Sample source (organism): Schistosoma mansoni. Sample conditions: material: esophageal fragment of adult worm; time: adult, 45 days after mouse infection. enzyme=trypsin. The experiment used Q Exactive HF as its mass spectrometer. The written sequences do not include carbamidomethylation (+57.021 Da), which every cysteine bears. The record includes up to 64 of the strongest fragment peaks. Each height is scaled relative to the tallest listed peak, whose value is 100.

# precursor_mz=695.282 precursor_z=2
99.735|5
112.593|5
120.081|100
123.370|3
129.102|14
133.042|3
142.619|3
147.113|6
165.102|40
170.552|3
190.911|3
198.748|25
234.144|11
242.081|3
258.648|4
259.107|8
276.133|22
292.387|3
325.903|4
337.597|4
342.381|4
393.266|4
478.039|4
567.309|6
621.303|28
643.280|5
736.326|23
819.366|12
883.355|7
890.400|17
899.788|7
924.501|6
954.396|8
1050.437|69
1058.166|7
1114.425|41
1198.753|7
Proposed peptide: FQCAM(ox)DGGCLSK, very high, 99%
Molecular formula: C55H88N16O20S3; Theoretical neutral mass: 1388.5523 Da; Intensity explained: 57%; Cleavages seen: 7 of 11; Neutral mass: 1388.549 Da; Order not fixed by the main ion series: F1-Q2, G7-L10
Peaks accounted for:
  147.11 y1
  234.14 y2
  621.30 y6
  736.33 y7
  883.36 y8
  954.40 y9
  1114.43 y10
  276.13 b2
  129.10 y1-H2O
  819.37 y8-CH4SO
  890.40 y9-CH4SO
  259.11 b2-NH3
  120.08 imm F
  133.04 imm C(cam)